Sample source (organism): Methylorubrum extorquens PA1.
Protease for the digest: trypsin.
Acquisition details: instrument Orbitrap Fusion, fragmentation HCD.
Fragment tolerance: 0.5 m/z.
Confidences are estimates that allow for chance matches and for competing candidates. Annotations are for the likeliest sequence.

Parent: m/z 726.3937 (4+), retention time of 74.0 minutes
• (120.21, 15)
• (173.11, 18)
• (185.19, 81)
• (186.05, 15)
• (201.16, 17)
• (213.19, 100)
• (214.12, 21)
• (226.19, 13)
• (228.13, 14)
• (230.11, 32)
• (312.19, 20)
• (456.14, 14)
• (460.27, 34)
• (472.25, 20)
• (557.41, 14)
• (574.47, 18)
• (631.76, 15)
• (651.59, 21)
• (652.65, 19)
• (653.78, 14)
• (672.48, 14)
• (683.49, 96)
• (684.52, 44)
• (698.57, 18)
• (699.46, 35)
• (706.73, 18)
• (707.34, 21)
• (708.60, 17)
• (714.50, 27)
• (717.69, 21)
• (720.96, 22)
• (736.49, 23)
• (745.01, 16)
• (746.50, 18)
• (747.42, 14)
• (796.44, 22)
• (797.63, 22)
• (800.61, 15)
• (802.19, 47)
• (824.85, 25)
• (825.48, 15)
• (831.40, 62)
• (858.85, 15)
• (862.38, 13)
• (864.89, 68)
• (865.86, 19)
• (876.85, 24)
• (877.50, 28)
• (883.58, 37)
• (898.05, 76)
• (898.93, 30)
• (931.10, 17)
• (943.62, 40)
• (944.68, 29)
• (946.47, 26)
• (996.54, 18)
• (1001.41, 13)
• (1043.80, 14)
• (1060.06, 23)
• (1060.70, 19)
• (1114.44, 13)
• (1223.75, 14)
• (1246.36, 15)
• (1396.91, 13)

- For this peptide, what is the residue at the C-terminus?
  R (arginine).

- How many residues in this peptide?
  Number of residues: 27.

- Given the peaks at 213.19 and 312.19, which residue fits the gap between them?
  Observed 99.00, residue mass 99.07, matched to valine (V).

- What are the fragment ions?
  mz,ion
230.11,y3 2+ +PWR
683.49,y5 +PK
796.44,y6 +I
943.62,y7 +F
1396.91,y12
946.47,y17 2+
631.76,y17 3+
864.89,y24 3+
213.19,b2 +LV
312.19,b3 +V
557.41,b6 +TSG
931.10,b19 2+
746.50,y13-H2O 2+
745.01,b15-H2O 2+
185.19,a2
802.19,y22 3+ or b16 2+
120.21,Imm-F
684.52,y5 isotope
944.68,y7 isotope

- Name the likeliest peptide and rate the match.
  1. LVVTSGVEPEHGTSLPEGAVFIPKPWR [firm]

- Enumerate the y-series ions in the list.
  y3, y5, y6, y7, y12, y17 and y24.